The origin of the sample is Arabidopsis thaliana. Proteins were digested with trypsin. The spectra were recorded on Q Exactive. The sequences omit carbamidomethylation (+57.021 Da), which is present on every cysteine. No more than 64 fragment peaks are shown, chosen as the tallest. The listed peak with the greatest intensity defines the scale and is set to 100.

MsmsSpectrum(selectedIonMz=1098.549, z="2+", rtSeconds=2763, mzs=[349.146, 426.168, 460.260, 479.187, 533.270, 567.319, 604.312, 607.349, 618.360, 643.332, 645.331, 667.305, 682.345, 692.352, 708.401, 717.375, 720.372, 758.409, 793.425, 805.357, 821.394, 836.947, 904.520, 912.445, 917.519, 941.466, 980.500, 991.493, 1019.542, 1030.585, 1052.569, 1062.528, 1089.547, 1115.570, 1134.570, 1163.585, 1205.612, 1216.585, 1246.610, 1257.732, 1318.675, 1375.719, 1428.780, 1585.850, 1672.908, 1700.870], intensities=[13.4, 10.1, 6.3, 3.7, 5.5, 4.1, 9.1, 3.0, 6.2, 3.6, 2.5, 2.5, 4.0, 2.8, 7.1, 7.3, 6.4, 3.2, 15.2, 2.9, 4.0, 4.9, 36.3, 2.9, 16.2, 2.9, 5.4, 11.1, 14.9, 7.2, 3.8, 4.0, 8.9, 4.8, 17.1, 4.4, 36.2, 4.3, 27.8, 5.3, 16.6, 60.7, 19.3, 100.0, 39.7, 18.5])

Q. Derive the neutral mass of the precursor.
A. Using (m/z − 1.00728) × 2, the mass is 2195.083 Da.

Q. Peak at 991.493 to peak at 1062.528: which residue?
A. The gap equals 71.035 and corresponds to alanine (A), which has a residue mass of 71.037.

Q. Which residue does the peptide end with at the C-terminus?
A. The residue is lysine (K).

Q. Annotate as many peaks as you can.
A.
* 607.349 = y5
* 708.401 = y6
* 904.520 = y8
* 1019.542 = y9
* 1134.570 = y10
* 1205.612 = y11
* 1318.675 = y12
* 1375.719 = y13
* 1585.850 = y15
* 793.425 = y15++
* 1700.870 = y16
* 349.146 = b3
* 821.394 = b7
* 991.493 = b9
* 1062.528 = b10
* 479.187 = b4-NH3
* 1089.547 = prec-H2O++
* 426.168 = internal YFD
* 567.319 = internal PLGLAD
* 645.331 = internal PVTFAE

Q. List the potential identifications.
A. GQYFDPLGLADDPVTFAELK - almost certain, 99%

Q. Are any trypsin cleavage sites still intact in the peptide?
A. Count: 0.

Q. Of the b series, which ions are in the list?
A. b3, b7, b9 and b10.

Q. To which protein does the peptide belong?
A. Chlorophyll a-b binding protein 3, chloroplastic (LHCB3, Q9S7M0), residues 191 to 210.